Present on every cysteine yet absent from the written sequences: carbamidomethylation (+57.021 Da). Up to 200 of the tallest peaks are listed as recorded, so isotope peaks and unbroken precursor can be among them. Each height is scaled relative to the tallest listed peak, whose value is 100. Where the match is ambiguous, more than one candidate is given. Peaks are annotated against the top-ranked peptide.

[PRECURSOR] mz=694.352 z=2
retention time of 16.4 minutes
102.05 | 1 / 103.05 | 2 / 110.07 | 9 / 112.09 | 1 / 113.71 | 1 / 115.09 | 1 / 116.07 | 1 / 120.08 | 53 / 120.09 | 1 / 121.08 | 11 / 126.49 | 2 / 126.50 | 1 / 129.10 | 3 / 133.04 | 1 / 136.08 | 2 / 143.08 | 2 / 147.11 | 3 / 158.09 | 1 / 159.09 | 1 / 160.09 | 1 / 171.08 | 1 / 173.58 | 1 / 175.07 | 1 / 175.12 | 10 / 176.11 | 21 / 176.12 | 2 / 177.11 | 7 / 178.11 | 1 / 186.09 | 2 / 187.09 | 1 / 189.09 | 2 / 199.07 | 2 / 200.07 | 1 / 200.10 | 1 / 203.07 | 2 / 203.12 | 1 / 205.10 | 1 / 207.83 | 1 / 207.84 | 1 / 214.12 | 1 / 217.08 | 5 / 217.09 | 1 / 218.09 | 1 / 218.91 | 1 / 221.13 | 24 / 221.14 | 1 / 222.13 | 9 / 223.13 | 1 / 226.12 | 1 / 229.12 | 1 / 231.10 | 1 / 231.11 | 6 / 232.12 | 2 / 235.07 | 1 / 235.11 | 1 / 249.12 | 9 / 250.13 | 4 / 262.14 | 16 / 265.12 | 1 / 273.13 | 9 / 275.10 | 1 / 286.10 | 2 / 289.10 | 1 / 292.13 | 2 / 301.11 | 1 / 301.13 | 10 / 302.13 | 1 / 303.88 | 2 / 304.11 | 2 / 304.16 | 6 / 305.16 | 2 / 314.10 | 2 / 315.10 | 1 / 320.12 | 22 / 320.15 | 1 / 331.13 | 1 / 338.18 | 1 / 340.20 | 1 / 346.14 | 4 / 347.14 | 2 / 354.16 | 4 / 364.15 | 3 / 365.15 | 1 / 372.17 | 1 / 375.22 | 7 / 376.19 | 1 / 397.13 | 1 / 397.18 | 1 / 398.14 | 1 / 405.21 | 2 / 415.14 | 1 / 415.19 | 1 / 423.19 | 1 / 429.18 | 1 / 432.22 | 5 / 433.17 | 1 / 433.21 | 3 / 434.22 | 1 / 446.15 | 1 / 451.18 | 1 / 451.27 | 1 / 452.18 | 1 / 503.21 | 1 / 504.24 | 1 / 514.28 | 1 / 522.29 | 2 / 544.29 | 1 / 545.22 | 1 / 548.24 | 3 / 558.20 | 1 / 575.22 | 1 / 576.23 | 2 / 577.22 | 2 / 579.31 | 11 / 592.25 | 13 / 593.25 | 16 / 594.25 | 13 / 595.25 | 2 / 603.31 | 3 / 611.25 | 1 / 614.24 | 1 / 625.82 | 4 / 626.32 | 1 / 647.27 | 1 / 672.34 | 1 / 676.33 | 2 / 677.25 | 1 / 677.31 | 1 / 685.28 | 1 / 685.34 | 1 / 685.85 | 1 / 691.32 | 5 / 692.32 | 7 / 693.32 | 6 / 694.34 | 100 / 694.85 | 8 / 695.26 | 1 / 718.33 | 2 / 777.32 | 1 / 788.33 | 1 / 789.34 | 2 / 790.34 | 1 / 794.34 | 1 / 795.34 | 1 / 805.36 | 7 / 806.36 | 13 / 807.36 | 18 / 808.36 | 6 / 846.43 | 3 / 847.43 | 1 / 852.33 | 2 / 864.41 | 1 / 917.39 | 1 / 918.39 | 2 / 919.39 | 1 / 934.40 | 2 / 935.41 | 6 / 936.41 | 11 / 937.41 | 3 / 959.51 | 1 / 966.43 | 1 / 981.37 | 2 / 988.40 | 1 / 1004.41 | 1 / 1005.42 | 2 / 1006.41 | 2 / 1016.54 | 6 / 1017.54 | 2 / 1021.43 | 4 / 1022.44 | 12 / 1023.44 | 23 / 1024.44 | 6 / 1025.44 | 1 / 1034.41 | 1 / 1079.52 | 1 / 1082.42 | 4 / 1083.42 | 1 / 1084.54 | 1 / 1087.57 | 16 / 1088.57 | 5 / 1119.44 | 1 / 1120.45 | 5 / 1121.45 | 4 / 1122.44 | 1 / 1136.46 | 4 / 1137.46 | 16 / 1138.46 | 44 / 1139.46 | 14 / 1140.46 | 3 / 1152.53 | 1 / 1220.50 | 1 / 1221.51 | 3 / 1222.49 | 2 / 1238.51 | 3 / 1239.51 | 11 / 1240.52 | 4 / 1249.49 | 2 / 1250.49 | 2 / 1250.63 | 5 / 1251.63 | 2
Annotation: 175.12: y1 | 304.16: y2 | 504.24: y4 | 603.31: y5 | 718.33: y6 | 846.43: y7 | 959.51: y8 | 1016.54: y9 | 1087.57: y10 | 544.29: y10 2+ | 1250.63: y11 | 625.82: y11 2+ | 301.13: b2 | 372.17: b3 | 429.18: b4 | 1084.54: b10 | 158.09: y1-NH3 | 415.19: y3-H2O | 354.16: b3-H2O | 434.22: b8-NH3 2+ | 273.13: a2 | 685.34: p-H2O 2+ | 102.05: imm(E) | 110.07: imm(H) | 112.09: imm(R-NH3) | 136.08: imm(Y) | 176.12: y1 13C | 302.13: b2 13C | 305.16: y2 13C | 626.32: y11 2+ 13C | 685.85: p-H2O 2+ 13C | 847.43: y7 13C | 1017.54: y9 13C | 1088.57: y10 13C | 1251.63: y11 13C
Proposed peptide: HYAGLKDVAEER, 0.99
Mods: none; Formula: C60H94N18O20; Cleavages seen: 10 of 11; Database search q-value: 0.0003; Organism: Homo sapiens; Measured neutral mass: 1386.689 Da

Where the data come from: Taxonomy: Homo sapiens. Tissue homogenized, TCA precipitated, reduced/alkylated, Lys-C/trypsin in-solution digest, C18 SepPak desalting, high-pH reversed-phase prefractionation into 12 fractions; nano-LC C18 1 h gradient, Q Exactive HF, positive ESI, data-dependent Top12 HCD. Sample conditions: material: right atrium biopsy; clinical group: mitral valve regurgitation; fraction: 7. Cleaved with trypsin. MS/MS fragmentation: HCD.